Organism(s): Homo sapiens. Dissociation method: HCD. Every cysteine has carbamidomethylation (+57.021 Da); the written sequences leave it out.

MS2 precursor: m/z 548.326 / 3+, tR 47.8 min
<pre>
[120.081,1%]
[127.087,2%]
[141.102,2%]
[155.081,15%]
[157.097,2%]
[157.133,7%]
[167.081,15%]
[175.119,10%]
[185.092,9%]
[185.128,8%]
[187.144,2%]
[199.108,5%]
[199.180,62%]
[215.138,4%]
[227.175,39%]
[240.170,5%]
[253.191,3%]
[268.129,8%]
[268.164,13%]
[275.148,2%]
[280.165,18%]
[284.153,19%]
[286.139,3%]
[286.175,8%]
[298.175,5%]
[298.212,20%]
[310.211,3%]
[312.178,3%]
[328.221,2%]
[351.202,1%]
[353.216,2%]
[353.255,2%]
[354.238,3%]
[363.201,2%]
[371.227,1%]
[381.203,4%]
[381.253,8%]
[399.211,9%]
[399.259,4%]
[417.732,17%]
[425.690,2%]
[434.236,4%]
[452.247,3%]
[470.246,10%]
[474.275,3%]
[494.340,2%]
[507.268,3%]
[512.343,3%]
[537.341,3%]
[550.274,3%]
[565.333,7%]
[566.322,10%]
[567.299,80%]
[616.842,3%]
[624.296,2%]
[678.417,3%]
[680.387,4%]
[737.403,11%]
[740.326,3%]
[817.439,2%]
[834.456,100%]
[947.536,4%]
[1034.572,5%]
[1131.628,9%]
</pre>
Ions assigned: y1 at 175.12, y2 at 312.18, y3 at 399.21, y4 at 470.25, y5 at 567.30, y5^2 at 284.15, y6 at 680.39, y7 at 737.40, y8 at 834.46, y8^2 at 417.73, y9 at 947.54, y9^2 at 474.28, y10 at 1034.57, y11 at 1131.63, y11^2 at 566.32, y12^2 at 616.84, b2 at 227.18, b3 at 298.21, b5 at 512.34, y3-18 at 381.20, y5-17 at 550.27, y5-18^2 at 275.15, b7-18 at 678.42, a2 at 199.18, internal-PG-28 at 127.09, internal-PG at 155.08, internal-PS-28 at 157.10, internal-LA-28 at 157.13, internal-PS-18 at 167.08, internal-PS at 185.09, internal-LA at 185.13, internal-LT-28 at 187.14, internal-TP at 199.11, internal-LT at 215.14, internal-TPS-18 at 268.13, internal-LPG at 268.16, internal-PSL-18 at 280.17, internal-TPS at 286.14, internal-ALT at 286.18, internal-PSL at 298.18, internal-LALT at 399.26, internal-PSLPG at 452.25, internal-PSLPGL at 565.33
Candidate: LLALTPSLPGLPASHR
How sure: near certain, 99%
PTMs: none
Matched intensity: 91%
Taxon: Homo sapiens
Measured neutral mass: 1641.956 Da
Residues the ladder does not order: none